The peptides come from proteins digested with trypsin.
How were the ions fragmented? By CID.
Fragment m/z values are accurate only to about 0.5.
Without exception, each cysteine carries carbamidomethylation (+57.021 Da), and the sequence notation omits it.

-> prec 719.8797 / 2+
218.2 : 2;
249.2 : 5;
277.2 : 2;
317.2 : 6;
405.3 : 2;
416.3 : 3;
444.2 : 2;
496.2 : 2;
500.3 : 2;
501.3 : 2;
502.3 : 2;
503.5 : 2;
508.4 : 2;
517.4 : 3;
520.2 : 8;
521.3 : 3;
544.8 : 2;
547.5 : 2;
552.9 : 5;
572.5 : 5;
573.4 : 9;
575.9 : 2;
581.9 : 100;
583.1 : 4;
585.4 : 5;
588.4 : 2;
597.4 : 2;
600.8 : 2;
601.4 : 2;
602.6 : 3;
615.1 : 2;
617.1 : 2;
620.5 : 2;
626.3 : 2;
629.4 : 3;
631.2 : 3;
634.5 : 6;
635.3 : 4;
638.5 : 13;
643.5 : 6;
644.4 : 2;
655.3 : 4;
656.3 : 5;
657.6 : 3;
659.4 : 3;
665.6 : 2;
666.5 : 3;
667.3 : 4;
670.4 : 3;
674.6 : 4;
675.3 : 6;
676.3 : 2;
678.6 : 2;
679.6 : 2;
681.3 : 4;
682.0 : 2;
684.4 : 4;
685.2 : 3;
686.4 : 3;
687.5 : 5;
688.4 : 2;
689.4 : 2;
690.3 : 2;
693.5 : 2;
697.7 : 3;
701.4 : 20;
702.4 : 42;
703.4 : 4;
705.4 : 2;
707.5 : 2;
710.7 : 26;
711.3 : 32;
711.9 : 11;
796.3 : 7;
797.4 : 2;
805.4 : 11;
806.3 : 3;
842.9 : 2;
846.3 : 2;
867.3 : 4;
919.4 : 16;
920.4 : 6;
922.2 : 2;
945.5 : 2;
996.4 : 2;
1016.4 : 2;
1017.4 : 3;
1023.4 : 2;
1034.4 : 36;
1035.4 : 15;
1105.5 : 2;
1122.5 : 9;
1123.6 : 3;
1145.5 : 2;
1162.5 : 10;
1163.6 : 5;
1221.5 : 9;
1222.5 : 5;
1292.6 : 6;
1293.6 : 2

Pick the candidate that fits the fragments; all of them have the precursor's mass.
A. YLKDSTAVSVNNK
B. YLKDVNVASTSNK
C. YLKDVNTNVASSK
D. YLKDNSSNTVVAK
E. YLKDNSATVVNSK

It is D, YLKDNSSNTVVAK. b and y ions with a match: 11 for A, 12 for B, 10 for C, 20 for D and 12 for E.

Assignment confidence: firm, 99%
Peak annotations: 218.2 (y2); 249.2 (a2); 317.2 (y3); 416.3 (y4); 500.3 (y5-NH3); 502.3 (b4-H2O); 520.2 (b4); 521.3 (b4 13C); 581.9 (y11++); 638.5 (y12++); 701.4 (y7-NH3); 711.3 (precursor-H2O++); 805.4 (y8); 806.3 (y8 13C); 919.4 (y9); 920.4 (y9 13C); 1023.4 (b9); 1034.4 (y10); 1035.4 (y10 13C); 1105.5 (b10-NH3); 1122.5 (b10); 1123.6 (b10 13C); 1145.5 (y11-NH3); 1162.5 (y11); 1163.6 (y11 13C); 1221.5 (b11); 1222.5 (b11 13C); 1292.6 (b12); 1293.6 (b12 13C)